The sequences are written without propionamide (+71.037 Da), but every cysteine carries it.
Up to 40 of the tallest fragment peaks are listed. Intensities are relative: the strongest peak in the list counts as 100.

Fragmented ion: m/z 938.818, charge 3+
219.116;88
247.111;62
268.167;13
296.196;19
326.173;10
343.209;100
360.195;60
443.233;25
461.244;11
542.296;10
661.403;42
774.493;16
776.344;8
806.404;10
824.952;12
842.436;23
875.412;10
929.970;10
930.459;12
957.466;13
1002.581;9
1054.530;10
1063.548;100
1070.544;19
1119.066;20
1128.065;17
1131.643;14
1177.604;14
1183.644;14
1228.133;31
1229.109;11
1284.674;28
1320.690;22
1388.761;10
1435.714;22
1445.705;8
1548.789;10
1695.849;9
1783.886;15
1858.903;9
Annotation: y(3) 343.209; y(8) 842.436; y(9) 957.466; y(10) 1070.544; y(11) 1183.644; y(12) 1320.690; y(13) 1435.714; y(14) 1548.789; y(15) 1695.849; y(16)²⁺ 929.970; y(19)²⁺ 1063.548; y(20)²⁺ 1128.065; y(21)²⁺ 1177.604; y(22)²⁺ 1228.133; y(23)²⁺ 1284.674; b(2) 247.111; b(3) 360.195; b(4) 461.244; y(19)-H2O²⁺ 1054.530; y(20)-H2O²⁺ 1119.066; b(3)-CH4SO 296.196; b(4)-H2O 443.233; b(5)-H2O 542.296; a(2) 219.116; internal PGI 268.167; internal VEP 326.173
Best candidate: M[Oxidation]VLTVEPGIYFIDHLLDEALADPAR
Estimated confidence: confident, 99%
Modified residues: oxidation on M1
Intensity explained: 80%
Bonds covered: 15 of 24
Protein match: Xaa-Pro dipeptidase (PEPD, A0AAA9U062)
Location: 453-477
Measured neutral mass: 2813.432 Da
Stretches of unproven order: M1-V2, P7-I9, E18-D22, P23-R25

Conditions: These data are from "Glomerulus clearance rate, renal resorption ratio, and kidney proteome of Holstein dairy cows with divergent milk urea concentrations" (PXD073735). Organism(s): Bos taurus. Experimental condition: strain: German Holstein; material: kidney cortex and medulla; medium: total mixed ration, 15% crude protein. The sample was digested using trypsin. Which instrument? Q Exactive HF.